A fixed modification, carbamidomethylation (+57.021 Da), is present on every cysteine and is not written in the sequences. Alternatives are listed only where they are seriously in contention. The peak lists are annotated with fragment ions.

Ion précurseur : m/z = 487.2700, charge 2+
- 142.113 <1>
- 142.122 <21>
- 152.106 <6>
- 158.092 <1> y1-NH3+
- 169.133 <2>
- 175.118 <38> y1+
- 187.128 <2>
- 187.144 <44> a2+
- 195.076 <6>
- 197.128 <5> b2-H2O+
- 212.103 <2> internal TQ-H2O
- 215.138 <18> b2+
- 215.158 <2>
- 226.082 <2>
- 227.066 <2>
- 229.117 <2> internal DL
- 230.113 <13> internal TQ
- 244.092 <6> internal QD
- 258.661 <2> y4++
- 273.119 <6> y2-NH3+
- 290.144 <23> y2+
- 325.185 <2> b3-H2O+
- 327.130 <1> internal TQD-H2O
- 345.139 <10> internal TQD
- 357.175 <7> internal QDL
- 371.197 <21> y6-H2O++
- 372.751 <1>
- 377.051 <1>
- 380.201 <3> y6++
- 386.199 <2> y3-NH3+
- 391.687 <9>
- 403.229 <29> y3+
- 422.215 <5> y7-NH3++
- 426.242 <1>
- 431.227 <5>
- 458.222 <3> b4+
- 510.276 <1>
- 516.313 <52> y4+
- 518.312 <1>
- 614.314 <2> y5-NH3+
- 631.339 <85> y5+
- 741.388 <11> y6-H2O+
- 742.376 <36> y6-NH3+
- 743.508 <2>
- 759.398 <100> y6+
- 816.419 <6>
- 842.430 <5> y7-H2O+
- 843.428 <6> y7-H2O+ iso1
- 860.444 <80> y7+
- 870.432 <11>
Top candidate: LTQDLLN(+0.98)R
Match confidence: tentative
Other candidates: LTQLDLN(+0.98)R [doubtful]
These differ by one swap of neighbours.
Neutral mass: 972.525 Da

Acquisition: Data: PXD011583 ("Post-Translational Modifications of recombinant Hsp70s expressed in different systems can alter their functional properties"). Recorded for this sample: extract: in-gel trypsin digest. Spectra from Q Exactive.